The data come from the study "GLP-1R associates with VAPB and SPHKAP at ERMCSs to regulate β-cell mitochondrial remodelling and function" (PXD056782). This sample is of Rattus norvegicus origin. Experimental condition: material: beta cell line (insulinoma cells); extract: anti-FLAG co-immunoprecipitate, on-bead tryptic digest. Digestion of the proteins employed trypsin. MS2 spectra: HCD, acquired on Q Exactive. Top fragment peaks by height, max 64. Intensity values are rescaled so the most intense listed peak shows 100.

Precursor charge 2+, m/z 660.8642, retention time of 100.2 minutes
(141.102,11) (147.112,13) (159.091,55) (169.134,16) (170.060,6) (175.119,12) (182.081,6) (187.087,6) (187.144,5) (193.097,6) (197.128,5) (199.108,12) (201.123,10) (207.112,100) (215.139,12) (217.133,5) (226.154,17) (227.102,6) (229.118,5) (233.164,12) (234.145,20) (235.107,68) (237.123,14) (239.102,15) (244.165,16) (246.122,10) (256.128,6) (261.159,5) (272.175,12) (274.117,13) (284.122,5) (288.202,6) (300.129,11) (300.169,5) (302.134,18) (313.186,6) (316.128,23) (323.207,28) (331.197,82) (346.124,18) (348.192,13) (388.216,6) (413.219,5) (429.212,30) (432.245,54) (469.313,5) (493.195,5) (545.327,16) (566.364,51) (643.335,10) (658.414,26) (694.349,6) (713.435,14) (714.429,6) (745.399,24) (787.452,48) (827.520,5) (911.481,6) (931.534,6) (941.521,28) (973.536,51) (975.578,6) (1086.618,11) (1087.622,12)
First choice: SFIWELITPSK (99%)
Elemental formula: C64H97N13O17
Monoisotopic mass: 1319.7125 Da
Error: +1.0 ppm
Intensity explained: 61%
Bonds covered: 9 of 10
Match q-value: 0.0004
Protein's organism: Rattus norvegicus
Marked peaks: 207.112 [a2], 331.197 [y3], 235.107 [b2], 159.091 [Imm-W], 432.245 [y4], 973.536 [y8], 787.452 [y7], 429.212 [internal IWE], 658.414 [y6], 316.128 [internal WE], 234.145 [y2], 545.327 [y5], 147.112 [y1], 348.192 [b3], 215.139 [internal IT], 199.108 [internal TP], 233.164 [internal FI-CO], 272.175 [internal IW-CO], 1087.622 [y9 iso1], 1086.618 [y9], 313.186 [y3-H2O], 261.159 [internal FI], 300.169 [internal IW], 187.144 [internal IT-CO], 197.128 [internal IT-H2O]